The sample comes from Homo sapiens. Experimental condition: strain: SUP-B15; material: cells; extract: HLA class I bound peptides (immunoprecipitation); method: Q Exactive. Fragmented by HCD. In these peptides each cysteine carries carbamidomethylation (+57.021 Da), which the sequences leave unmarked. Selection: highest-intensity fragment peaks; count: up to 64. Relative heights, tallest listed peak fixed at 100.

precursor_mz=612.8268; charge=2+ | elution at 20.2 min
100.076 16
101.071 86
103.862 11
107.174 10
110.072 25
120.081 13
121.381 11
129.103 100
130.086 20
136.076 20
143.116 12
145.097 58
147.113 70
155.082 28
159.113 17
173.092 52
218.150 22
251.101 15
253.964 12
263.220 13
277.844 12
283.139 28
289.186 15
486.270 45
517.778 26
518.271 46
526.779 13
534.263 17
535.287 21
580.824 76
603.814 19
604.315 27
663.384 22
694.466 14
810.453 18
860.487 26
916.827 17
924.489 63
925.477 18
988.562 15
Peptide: ATQNFKVM[Oxidation]AAK
Estimated confidence: very strong, 99%
Mods: oxidation on M8; Matched intensity: 69%; Bond coverage: 8 of 10; Protein's organism: Homo sapiens; Neutral mass: 1223.639 Da; Residues whose order the peaks leave open: A1-T2, V7-M8
Peak labels: 147.113: y1, 218.150: y2, 289.186: y3, 535.287: y5, 663.384: y6, 810.453: y7, 924.489: y8, 526.779: y9²⁺, 173.092: b2, 129.103: y1-H2O, 130.086: y1-NH3, 155.082: b2-H2O, 283.139: b3-H2O, 145.097: a2, 580.824: parent-CH4SO²⁺, 603.814: parent-H2O²⁺, 604.315: parent-NH3²⁺, 518.271: int. QNFK, 101.071: Q immonium, 120.081: F immonium